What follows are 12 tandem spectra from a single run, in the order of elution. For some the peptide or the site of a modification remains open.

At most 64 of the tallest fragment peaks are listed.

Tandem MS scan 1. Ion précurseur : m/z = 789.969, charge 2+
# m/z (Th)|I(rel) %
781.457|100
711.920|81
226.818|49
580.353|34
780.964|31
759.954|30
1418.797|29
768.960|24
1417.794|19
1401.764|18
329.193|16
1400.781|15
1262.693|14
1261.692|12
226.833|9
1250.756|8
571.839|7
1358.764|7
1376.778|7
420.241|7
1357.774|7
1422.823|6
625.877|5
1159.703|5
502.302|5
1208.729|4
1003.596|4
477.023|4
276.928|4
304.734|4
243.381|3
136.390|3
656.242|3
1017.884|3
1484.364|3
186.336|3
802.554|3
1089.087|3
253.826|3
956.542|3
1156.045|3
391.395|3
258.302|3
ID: (+304.21)-DK(+304.21)NQRPGR (0.50)
Explained peaks:
ion	m/z
y3	329.193
b1	420.241
y7-NH3(2+)	571.839
y7(2+)	580.353
b5(2+)	625.877
precursor-H2O(2+)	780.964
precursor-NH3(2+)	781.457
y7	1159.703
b5	1250.756

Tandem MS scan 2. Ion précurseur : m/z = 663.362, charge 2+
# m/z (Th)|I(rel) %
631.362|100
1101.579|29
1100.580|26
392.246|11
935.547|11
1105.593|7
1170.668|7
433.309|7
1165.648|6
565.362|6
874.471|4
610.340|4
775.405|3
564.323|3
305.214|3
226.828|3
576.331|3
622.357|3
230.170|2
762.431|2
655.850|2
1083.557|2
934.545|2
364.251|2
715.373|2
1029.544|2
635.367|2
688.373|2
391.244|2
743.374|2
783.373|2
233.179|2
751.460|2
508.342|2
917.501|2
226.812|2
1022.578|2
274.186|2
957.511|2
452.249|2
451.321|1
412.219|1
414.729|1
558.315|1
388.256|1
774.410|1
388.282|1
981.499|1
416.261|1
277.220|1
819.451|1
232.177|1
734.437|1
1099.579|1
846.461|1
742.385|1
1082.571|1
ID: (+304.21)-M(+15.99)VSNASALGR (0.90)
Modified residues: a TMTpro tag on the N-terminus and oxidation on M1
Explained peaks:
ion	m/z
cleaved tag	305.214
y4	416.261
b1	452.249
precursor-CH4SO(2+)	631.362
y7	688.373
y8	775.405
b6-CH4SO	846.461
y9	874.471
b7-CH4SO	917.501
b7	981.499
Looks chimeric with: (+304.21)-SPSSVGGK(+304.21) (2+, m/z 663.90): y1 451.321, y2 508.342, y3 565.362, b3 576.331, y5 751.460, b5 762.431, b6 819.451, y7 935.547

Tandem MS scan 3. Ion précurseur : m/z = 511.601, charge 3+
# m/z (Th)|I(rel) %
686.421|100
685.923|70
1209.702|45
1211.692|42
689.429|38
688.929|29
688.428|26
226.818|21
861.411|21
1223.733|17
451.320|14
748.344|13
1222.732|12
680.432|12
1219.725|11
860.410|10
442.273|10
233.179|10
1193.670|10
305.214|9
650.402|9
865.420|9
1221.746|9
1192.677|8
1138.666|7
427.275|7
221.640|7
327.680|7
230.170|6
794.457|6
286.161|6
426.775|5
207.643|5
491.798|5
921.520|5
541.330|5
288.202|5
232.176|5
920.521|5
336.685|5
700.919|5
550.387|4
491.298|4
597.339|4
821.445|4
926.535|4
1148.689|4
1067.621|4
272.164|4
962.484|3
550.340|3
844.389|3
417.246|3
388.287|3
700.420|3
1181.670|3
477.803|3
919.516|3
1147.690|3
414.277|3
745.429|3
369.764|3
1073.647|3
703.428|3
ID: (+304.21)-HETISEDELR (0.90)
Modified residues: a TMTpro tag on the N-terminus
Explained peaks:
ion	m/z
b1(2+)	221.640
b2(2+)	286.161
y2	288.202
cleaved tag	305.214
b3-H2O(2+)	327.680
b3(2+)	336.685
a1	414.277
y3	417.246
b1	442.273
y6	748.344
y8	962.484

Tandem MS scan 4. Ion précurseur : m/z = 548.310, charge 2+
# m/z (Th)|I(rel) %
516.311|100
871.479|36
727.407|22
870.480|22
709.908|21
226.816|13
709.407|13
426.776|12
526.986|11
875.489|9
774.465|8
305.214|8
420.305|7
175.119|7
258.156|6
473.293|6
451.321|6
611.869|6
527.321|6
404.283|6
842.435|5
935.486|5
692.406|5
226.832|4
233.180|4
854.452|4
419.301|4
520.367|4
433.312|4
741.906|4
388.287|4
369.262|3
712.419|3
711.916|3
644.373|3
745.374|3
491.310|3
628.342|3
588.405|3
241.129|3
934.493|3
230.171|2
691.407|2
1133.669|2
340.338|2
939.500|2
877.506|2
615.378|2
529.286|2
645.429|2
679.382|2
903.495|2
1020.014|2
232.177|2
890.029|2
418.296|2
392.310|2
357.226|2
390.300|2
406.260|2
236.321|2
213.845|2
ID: (+304.21)-VLAGEM(+15.99)R (0.90)
Modified residues: a TMTpro tag on the N-terminus and oxidation on M6
Explained peaks:
ion	m/z
y1	175.119
y2-CH4SO	258.156
cleaved tag	305.214
b1	404.283
precursor-CH4SO(2+)	516.311
b3	588.405
y6-CH4SO	628.342
b4	645.429
b5	774.465
b6-H2O	903.495

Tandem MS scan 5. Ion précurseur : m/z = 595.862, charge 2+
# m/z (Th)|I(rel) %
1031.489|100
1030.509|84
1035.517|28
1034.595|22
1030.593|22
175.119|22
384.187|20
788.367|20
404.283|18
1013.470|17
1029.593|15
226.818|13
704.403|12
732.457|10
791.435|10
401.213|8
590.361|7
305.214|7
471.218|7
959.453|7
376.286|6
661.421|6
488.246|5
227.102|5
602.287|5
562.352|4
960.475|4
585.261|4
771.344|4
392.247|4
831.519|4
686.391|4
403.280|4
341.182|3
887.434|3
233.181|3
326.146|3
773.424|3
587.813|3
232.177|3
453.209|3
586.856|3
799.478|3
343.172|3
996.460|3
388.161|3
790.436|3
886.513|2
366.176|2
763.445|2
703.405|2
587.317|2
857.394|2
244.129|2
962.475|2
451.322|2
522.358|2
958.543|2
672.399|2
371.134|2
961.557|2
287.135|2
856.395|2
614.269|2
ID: (+304.21)-SIGVAVGQR (0.90)
Modified residues: a TMTpro tag on the N-terminus
Explained peaks:
ion	m/z
y1	175.119
cleaved tag	305.214
y3-NH3	343.172
b1	392.247
b3	562.352
precursor-H2O(2+)	586.856
b4	661.421
y7	686.391
b5	732.457
y8	799.478
b6	831.519
Looks chimeric with: (+304.21)-VWNSPER (2+, m/z 596.33): y3 401.213, y4 488.246, b2 590.361, y5 602.287, b3 704.403, y6 788.367, b4 791.435

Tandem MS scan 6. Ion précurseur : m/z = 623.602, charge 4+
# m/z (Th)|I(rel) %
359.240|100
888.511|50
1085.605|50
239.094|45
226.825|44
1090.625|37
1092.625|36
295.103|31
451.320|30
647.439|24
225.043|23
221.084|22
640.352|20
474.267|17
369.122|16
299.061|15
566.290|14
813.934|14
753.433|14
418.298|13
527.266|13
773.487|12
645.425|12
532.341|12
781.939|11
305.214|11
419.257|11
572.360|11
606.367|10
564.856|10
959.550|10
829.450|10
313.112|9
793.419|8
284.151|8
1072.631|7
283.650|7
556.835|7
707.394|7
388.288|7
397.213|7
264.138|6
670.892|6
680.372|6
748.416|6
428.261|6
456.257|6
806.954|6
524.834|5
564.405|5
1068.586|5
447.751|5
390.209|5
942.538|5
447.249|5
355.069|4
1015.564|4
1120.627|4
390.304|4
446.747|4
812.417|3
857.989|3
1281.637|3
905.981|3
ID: (+304.21)-LM(+15.99)DK(+304.21)VENGNIILHTNR (0.90)
Modified residues: a TMTpro tag on the N-terminus, oxidation on M2 and a TMTpro tag on K4
Explained peaks:
ion	m/z
y4(2+)	264.138
cleaved tag	305.214
y3	390.209
a1	390.304
b1	418.298
y4	527.266
b4(2+)	556.835
b5(2+)	606.367
y5	640.352
b6(2+)	670.892
y6	753.433

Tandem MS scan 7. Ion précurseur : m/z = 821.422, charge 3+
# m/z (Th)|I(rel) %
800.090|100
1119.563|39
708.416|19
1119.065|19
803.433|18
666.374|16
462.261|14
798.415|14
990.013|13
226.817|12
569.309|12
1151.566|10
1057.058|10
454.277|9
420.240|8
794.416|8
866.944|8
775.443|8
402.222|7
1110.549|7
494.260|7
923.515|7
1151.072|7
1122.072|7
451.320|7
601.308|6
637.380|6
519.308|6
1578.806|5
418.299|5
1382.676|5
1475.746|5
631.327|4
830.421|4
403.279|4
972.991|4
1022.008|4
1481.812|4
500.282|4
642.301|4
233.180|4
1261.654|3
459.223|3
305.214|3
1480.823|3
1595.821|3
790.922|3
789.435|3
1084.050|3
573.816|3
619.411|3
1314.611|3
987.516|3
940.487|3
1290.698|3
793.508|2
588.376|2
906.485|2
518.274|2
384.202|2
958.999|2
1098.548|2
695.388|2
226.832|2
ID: (+304.21)-DVFHPVFDVDQQGRPVM(+15.99)R (0.99)
Modified residues: a TMTpro tag on the N-terminus and oxidation on M17
Explained peaks:
ion	m/z
cleaved tag	305.214
int VFH	384.202
b4(2+)	402.222
b1	420.240
y4-CH4SO	454.277
int PVFD	459.223
y8-CH4SO(2+)	462.261
y8(2+)	494.260
b6(2+)	500.282
y4	518.274
b2	519.308
y10-CH4SO(2+)	569.309
b7(2+)	573.816
y10(2+)	601.308
b8(2+)	631.327
b3	666.374
a4	775.443
y14-CH4SO(2+)	798.415
precursor-CH4SO(3+)	800.090
b4	803.433
y14(2+)	830.421
y8-CH4SO	923.515
b14(2+)	972.991
y8	987.516
y17-CH4SO(2+)	990.013
y17(2+)	1022.008
b8	1261.654
b10	1475.746
y14-CH4SO	1595.821

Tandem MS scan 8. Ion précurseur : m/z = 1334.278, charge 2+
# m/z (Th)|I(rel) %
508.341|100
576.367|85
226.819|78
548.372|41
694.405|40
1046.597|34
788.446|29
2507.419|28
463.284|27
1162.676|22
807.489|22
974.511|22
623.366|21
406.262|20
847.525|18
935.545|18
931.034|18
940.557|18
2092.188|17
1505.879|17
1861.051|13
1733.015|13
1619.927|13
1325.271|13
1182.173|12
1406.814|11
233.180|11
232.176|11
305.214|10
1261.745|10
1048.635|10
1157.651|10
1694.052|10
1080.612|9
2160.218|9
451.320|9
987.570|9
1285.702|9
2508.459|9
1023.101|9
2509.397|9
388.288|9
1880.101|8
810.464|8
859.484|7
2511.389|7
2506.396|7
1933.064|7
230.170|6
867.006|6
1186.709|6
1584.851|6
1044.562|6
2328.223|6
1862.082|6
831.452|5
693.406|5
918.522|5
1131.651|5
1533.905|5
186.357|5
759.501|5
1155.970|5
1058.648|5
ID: (+304.21)-TGIPDADK(+304.21)VNIQIADGK(+304.21) (0.99)
Modified residues: a TMTpro tag on the N-terminus, a TMTpro tag on K8 and a TMTpro tag on K17
Explained peaks:
ion	m/z
cleaved tag	305.214
b1	406.262
y1	451.320
b2	463.284
y2	508.341
a3	548.372
b3	576.367
y3	623.366
y4	694.405
int K(+304.21)VNI	759.501
b5	788.446
y5	807.489
b10(2+)	810.464
int PDADK(+304.21)	831.452
y10(2+)	847.525
b6	859.484
b11(2+)	867.006
y6-NH3	918.522
b12(2+)	931.034
y6	935.545
y12(2+)	940.557
b7	974.511
b13(2+)	987.570
b14(2+)	1023.101
y14(2+)	1046.597
y7	1048.635
b15(2+)	1080.612
y16(2+)	1131.651
y8	1162.676
y9	1261.745
precursor-H2O(2+)	1325.271
b8	1406.814
b9	1505.879
b10	1619.927
y10	1694.052
b11	1733.015
b12	1861.051
y12-H2O	1862.082
y12	1880.101
y14	2092.188
b15	2160.218

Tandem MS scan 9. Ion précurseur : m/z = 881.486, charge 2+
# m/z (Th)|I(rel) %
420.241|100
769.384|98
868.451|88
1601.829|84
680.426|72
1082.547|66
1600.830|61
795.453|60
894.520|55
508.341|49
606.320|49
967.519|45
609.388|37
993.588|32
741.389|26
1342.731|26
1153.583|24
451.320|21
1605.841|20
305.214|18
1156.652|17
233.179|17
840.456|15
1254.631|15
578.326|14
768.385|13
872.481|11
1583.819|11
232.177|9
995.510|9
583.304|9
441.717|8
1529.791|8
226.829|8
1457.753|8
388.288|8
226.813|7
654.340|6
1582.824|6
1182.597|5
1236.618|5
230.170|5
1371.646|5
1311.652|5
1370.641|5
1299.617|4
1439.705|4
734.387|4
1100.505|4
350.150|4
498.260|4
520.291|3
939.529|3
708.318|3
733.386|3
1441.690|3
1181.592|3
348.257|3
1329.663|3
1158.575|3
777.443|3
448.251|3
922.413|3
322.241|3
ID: (+304.21)-DWYVVDATGK(+304.21) (0.99)
Modified residues: a TMTpro tag on the N-terminus and a TMTpro tag on K10
Explained peaks:
ion	m/z
cleaved tag	305.214
int WY	350.150
b1	420.241
y1	451.320
y2	508.341
a2	578.326
b2	606.320
y3	609.388
y4	680.426
a3	741.389
b3	769.384
y5-H2O	777.443
y5	795.453
a4	840.456
b4	868.451
precursor-H2O(2+)	872.481
y6	894.520
a5	939.529
b5	967.519
y7	993.588
b6	1082.547
b7	1153.583
y8	1156.652
b8-H2O	1236.618
b8	1254.631
b9	1311.652
y9	1342.731

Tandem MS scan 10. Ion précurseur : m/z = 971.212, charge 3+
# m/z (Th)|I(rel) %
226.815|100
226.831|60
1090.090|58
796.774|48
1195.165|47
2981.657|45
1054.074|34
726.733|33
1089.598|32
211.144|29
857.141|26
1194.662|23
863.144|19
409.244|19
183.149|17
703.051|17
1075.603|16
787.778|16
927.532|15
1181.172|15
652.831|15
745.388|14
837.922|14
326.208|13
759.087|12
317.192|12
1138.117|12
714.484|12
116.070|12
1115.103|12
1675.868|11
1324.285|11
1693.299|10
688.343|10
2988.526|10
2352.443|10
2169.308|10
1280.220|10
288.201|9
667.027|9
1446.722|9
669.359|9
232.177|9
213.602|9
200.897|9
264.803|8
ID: (+304.21)-VDRPTAEC(+57.02)AAALDK(+304.21)APLPTPLP (0.90)
Modified residues: a TMTpro tag on the N-terminus, carbamidomethylation on C8 and a TMTpro tag on K14
Explained peaks:
ion	m/z
y1	116.070
y2-H2O	211.144
y3	326.208
y4-H2O	409.244
b9(2+)	652.831
b10(2+)	688.343
int K(+304.21)APL	714.484
b13(2+)	837.922
b14(2+)	1054.074
b15(2+)	1089.598
b15(2+) 13C	1090.090
b16(2+)	1138.117
b17(2+)	1194.662
b17(2+) 13C	1195.165
b11	1446.722

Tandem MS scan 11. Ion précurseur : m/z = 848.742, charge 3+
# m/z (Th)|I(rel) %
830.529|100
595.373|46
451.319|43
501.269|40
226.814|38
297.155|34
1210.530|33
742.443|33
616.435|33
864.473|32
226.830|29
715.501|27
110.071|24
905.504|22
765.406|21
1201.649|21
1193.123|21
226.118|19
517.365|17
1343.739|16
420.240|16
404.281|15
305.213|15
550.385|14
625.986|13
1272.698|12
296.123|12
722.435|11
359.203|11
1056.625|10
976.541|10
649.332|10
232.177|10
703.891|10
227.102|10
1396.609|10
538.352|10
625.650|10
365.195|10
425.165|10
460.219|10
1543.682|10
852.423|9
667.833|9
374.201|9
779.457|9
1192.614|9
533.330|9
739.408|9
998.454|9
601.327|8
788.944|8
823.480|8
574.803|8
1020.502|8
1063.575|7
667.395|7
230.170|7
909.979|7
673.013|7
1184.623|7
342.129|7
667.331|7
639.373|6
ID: (+304.21)-NTGTSVHFWPDETFFDSPR (0.90)
Modified residues: a TMTpro tag on the N-terminus
Explained peaks:
ion	m/z
immonium H	110.071
cleaved tag	305.213
y3	359.203
b7(2+)	501.269
b8(2+)	574.803
b5	765.406
b6	864.473
y8	998.454
y10	1210.530
y11	1396.609
y12	1543.682

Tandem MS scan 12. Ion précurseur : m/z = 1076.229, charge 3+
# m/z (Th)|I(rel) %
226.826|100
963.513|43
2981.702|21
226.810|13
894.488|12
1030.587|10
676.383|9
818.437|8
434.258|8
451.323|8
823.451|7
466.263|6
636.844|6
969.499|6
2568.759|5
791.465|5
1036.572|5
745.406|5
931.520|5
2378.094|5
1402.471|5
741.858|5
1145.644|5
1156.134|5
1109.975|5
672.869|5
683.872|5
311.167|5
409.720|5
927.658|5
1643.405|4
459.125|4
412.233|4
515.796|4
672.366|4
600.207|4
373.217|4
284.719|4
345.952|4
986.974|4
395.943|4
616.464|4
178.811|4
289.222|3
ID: (+304.21)-AEGQQLVNQAMGGILQDSINEM(+15.99)GAK(+304.21) (0.60)
Explained peaks:
ion	m/z
y1	451.323
b4-H2O	672.366
y5-CH4SO	791.465
b5	818.437
b6	931.520
y6	969.499
b7	1030.587

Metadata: The peptides result from digestion with trypsin. Note that the instrument was Orbitrap Fusion Lumos.